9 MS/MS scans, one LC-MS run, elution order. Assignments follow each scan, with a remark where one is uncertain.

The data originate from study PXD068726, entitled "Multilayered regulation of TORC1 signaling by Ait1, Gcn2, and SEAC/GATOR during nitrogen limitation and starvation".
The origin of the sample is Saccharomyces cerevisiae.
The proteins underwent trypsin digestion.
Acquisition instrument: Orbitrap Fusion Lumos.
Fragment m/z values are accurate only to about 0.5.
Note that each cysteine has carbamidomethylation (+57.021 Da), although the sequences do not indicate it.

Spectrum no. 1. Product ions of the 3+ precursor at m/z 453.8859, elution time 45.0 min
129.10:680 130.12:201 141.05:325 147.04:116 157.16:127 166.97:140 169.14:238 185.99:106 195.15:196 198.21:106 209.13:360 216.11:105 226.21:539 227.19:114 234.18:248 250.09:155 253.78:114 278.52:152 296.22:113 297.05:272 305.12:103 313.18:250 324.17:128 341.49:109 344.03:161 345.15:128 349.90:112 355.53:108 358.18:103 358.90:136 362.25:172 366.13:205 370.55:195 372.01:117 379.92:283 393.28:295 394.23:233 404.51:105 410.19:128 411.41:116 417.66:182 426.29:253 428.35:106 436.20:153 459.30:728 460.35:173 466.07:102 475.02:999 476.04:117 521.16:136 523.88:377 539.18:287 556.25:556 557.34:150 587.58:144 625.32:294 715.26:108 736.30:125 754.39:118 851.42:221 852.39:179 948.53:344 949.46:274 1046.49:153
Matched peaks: 147.04 [y(1) +K], 234.18 [y(2) +S], 459.30 [y(4) +PQ], 556.25 [y(5) +P], 1046.49 [y(9)], 523.88 [y(9)++], 185.99 [b(2) +AN], 129.10 [y(1)-H2O], 625.32 [y(6)-H3PO4], 754.39 [y(7)-H3PO4], 851.42 [y(8)-H3PO4], 948.53 [y(9)-H3PO4], 169.14 [b(2)-NH3], 296.22 [b(3)-H2O], 393.28 [b(4)-H2O], 362.25 [y(3) or y(6)++], 475.02 [y(9)-H3PO4++ or y(8)++], 460.35 [y(4) isotope], 557.34 [y(5) isotope]
Top hit: ANKPPES(ph)PPQSK
Certainty: confident, 99%

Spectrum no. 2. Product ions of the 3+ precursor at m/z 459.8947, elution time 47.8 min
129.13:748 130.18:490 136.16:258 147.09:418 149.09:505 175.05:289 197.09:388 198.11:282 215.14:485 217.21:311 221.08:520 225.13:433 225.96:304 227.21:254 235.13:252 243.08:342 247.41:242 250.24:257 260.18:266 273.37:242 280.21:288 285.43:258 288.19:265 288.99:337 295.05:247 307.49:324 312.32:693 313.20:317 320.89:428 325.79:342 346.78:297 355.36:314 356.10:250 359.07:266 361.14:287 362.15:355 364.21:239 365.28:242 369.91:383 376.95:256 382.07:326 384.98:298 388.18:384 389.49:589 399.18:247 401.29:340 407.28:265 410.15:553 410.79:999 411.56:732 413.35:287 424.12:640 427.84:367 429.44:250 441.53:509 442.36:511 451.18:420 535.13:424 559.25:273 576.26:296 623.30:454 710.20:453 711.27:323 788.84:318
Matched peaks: 147.09 [y(1) +K], 623.30 [y(5)], 312.32 [y(5)++], 710.20 [y(6) +S], 356.10 [y(6)++], 429.44 [y(7)++ +F], 346.78 [y(6)-H2O++], 576.26 [y(10)-H3PO4++], 129.13 [b(2)++ or y(1)-H2O], 424.12 [y(3) or b(3)], 136.16 [imm(Y)]
Top hit: KKS(ph)PFSAQNYK
Certainty: fairly confident, 90%
Runners-up: KKSPFS(ph)AQNYK (doubtful, 10%)

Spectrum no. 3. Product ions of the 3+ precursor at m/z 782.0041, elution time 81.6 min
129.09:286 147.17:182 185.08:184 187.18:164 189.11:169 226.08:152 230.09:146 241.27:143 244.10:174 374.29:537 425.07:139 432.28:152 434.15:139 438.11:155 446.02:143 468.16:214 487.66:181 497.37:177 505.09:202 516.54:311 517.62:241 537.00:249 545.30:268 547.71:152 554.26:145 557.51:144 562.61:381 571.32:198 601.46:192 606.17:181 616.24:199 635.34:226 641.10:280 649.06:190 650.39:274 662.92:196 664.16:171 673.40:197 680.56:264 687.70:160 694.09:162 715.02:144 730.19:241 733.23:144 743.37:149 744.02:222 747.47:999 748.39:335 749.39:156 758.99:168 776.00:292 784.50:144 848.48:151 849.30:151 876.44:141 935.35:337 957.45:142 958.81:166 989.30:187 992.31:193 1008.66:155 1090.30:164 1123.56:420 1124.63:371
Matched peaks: 147.17 [y(1) +K], 434.15 [y(3) +MR], 650.39 [y(5) +SE], 747.47 [y(6) +P], 374.29 [y(6)++], 848.48 [y(7) +T], 935.35 [y(8) +S], 1123.56 [y(10) +ST], 662.92 [y(17)+++], 744.02 [y(19)+++ +KD], 244.10 [b(2) +DK], 129.09 [y(1)-H2O], 545.30 [y(4)-H2O], 226.08 [b(2)-H2O], 989.30 [b(8)-H2O], 562.61 [y(10)++ or b(10)-H3PO4++], 748.39 [y(6) isotope], 1124.63 [y(10) isotope]
Top hit: DKDS(ph)NS(ph)SITISTSTPSEMRK
Certainty: doubtful, 30%
Runners-up: DKDSNS(ph)S(ph)ITISTSTPSEMRK (doubtful, 25%); DKDS(ph)NSS(ph)ITISTSTPSEMRK (doubtful, 15%); DKDSNSS(ph)IT(ph)ISTSTPSEMRK (doubtful, 10%); something else (doubtful, 20%)

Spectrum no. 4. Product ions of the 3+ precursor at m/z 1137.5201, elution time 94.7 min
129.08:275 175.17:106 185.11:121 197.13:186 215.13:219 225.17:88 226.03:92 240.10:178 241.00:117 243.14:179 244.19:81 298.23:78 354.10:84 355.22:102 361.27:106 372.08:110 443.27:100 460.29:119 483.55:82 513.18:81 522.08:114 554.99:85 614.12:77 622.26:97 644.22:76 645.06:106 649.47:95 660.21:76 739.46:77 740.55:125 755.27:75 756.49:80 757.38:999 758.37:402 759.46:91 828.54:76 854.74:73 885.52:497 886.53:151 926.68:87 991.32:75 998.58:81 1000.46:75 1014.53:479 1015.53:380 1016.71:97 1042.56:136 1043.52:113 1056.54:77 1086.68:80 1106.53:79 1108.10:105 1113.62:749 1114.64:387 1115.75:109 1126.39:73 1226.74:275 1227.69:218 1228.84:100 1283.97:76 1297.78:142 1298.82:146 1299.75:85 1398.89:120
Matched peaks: 175.17 [y(1) +R], 361.27 [y(3) +GE], 460.29 [y(4) +V], 757.38 [y(7) +PSL], 885.52 [y(8) +K], 1014.53 [y(9) +E], 1113.62 [y(10) +V], 1226.74 [y(11) +I], 614.12 [y(11)++], 1297.78 [y(12) +A], 649.47 [y(12)++], 1398.89 [y(13) +T], 243.14 [b(2) +EI], 372.08 [b(3) +E], 1126.39 [b(9)], 739.46 [y(7)-H2O], 225.17 [b(2)-H2O], 354.10 [b(3)-H2O], 215.13 [a(2)], 443.27 [y(4)-NH3 or y(8)++], 758.37 [y(7) isotope], 886.53 [y(8) isotope], 1015.53 [y(9) isotope], 1114.64 [y(10) isotope], 1227.69 [y(11) isotope]
Top hit: EIEEDNS(ph)DNDKGVDENETAIVEKPSLVGER
Certainty: fairly confident, 85%
Runners-up: something else (doubtful, 15%)

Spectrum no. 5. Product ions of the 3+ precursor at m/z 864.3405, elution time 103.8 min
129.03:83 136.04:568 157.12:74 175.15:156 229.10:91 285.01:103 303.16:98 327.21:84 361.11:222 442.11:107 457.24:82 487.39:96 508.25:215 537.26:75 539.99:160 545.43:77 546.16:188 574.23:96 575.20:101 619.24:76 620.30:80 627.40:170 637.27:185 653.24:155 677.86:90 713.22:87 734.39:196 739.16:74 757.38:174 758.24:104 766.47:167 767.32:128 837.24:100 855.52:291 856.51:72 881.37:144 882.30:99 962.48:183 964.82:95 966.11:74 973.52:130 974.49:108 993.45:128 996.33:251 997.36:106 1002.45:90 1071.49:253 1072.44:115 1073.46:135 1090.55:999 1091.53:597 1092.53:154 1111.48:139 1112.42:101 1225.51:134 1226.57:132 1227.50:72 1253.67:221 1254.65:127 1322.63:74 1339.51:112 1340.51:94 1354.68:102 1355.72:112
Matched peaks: 175.15 [y(1) +R], 361.11 [y(3) +GE], 508.25 [y(4) +F], 637.27 [y(5) +E], 766.47 [y(6) +E], 881.37 [y(7) +D], 996.33 [y(8) +D], 1111.48 [y(9) +D], 1225.51 [y(10) +N], 1339.51 [y(11) +N], 539.99 [b(4)], 653.24 [b(5) +L], 1002.45 [b(8) +SDF], 545.43 [b(9)++ +S], 157.12 [y(1)-H2O], 619.24 [y(5)-H2O], 620.30 [y(5)-NH3], 1322.63 [y(11)-NH3], 442.11 [b(4)-H3PO4], 757.38 [b(7)-H3PO4], 837.24 [b(7)-H2O], 1071.49 [b(9)-H2O], 993.45 [b(17)-H3PO4++], 129.03 [a(1)], 327.21 [b(3)-H3PO4 or b(5)++], 136.04 [imm(Y)], 758.24 [b(7)-H3PO4 isotope], 882.30 [y(7) isotope], 997.36 [y(8) isotope], 1112.42 [y(9) isotope], 1340.51 [y(11) isotope]
Top hit: RTS(ph)DLSDFSYNNDDDEEFGER
Certainty: tentative, 50%
Runners-up: RT(ph)SDLSDFSYNNDDDEEFGER (tentative, 45%)

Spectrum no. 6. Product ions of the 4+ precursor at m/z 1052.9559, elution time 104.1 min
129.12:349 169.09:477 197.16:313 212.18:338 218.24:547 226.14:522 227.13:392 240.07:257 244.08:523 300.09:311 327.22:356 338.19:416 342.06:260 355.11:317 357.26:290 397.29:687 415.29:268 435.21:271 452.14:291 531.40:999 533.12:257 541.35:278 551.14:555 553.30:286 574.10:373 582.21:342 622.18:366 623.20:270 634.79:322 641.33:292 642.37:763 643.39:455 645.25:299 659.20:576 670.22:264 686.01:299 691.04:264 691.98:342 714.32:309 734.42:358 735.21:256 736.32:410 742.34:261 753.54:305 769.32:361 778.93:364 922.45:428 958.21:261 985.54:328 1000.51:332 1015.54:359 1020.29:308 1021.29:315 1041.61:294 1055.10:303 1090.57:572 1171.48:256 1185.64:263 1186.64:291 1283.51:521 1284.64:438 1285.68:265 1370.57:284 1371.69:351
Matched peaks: 218.24 [y(2) +AK], 531.40 [y(5) +PSE], 645.25 [y(6) +N], 244.08 [b(2) +EN], 769.32 [b(7)], 778.93 [b(14)++], 129.12 [y(1)-H2O], 1186.64 [y(11)-H3PO4], 1370.57 [y(13)-H3PO4], 686.01 [y(13)-H3PO4++], 452.14 [b(4)-H2O], 1041.61 [b(19)-H2O++], 541.35 [a(5)]
Top hit: ENEPVAEVADENKMPEDTTDVEQVASPNDNES(ph)NPSEAK
Certainty: fairly confident, 85%
Runners-up: something else (doubtful, 15%)

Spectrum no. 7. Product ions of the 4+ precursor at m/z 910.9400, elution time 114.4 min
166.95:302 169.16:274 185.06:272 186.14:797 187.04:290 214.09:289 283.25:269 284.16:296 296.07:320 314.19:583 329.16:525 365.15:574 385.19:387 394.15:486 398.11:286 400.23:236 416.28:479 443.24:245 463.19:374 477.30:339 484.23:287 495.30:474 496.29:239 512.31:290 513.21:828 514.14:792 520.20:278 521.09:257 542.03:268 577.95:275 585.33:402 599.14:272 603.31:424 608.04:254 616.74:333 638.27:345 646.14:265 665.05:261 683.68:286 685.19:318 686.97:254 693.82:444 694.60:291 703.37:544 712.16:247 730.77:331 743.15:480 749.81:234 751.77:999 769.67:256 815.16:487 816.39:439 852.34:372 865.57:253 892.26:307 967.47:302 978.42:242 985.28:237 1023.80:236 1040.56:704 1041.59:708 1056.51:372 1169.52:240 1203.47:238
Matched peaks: 416.28 [y(4)], 513.21 [y(5) +P], 1040.56 [y(10)], 214.09 [b(2) +NV], 329.16 [b(3) +D], 400.23 [b(4) +A], 1203.47 [y(11)-H2O], 967.47 [b(10)-NH3], 186.14 [a(2)]
Top hit: NVDAPVTADTPPAQTFTPSEVPPST(ph)PQQSSPPTAK
Certainty: tentative, 50%
Runners-up: NVDAPVTADTPPAQTFTPSEVPPS(ph)TPQQSSPPTAK (doubtful, 15%); NVDAPVTADT(ph)PPAQTFTPSEVPPSTPQQSSPPTAK (doubtful, 10%); NVDAPVTADTPPAQTFT(ph)PSEVPPSTPQQSSPPTAK (doubtful, 5%); something else (doubtful, 20%)

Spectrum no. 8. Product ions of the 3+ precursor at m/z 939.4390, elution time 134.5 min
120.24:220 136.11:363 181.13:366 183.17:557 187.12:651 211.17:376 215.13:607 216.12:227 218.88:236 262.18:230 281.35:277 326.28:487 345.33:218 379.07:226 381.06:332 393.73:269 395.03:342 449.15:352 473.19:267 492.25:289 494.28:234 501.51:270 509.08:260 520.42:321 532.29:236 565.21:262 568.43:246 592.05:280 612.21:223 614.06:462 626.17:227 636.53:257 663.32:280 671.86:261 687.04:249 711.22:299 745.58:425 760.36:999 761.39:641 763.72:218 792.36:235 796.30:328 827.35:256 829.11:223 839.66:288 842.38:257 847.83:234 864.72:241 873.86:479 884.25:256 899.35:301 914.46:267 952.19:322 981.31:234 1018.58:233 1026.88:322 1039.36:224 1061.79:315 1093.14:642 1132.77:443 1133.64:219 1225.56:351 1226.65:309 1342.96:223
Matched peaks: 449.15 [y(4)], 760.36 [y(7) +PTL], 1132.77 [y(10) +DEQ], 671.86 [y(12)++ +PI], 215.13 [b(2) +TL], 792.36 [b(7)], 532.29 [b(5)-H2O], 187.12 [a(2)], 663.32 [y(6) or b(6)], 136.11 [imm(Y)], 761.39 [y(7) isotope], 1133.64 [y(10) isotope]
Top hit: TLYDGLES(ph)LSDEAPIDEQPTLSQSK
Certainty: tentative, 55%
Runners-up: TLYDGLESLS(ph)DEAPIDEQPTLSQSK (doubtful, 30%); TLY(ph)DGLESLSDEAPIDEQPTLSQSK (doubtful, 10%)

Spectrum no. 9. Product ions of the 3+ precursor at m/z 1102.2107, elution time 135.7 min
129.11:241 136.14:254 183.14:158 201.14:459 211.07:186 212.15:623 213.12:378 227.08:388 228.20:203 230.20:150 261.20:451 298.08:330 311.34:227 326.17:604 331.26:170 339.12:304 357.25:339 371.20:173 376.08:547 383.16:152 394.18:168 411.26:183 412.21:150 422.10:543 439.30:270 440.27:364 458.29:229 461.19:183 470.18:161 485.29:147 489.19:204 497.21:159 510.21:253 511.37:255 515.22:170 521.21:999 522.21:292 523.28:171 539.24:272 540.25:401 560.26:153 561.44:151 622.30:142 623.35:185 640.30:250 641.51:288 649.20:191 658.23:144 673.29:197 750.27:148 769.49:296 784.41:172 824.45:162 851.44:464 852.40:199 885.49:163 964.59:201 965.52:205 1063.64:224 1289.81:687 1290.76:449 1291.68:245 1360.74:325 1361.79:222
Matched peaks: 261.20 [y(2) +NK], 521.21 [y(4) +PY], 851.44 [y(7) +TTK], 964.59 [y(8) +I], 1063.64 [y(9) +V], 1289.81 [y(11) +PE], 1360.74 [y(12) +A], 357.25 [b(3) +EVQ], 458.29 [b(4) +T], 658.23 [b(6) +VT], 129.11 [y(1)-H2O], 211.07 [b(2)-H2O], 339.12 [b(3)-H2O], 440.27 [b(4)-H2O], 539.24 [b(5)-H2O], 540.25 [b(5)-NH3], 640.30 [b(6)-H2O], 201.14 [a(2)], 136.14 [imm(Y)], 522.21 [y(4) isotope], 852.40 [y(7) isotope], 1290.76 [y(11) isotope], 1361.79 [y(12) isotope]
Top hit: EVQTVTWTLCGT(ph)PDYIAPEVITTKPYNK
Certainty: leaning, 65%
Runners-up: EVQTVTWT(ph)LCGTPDYIAPEVITTKPYNK (doubtful, 10%); EVQTVTWTLCGTPDY(ph)IAPEVITTKPYNK (doubtful, 10%)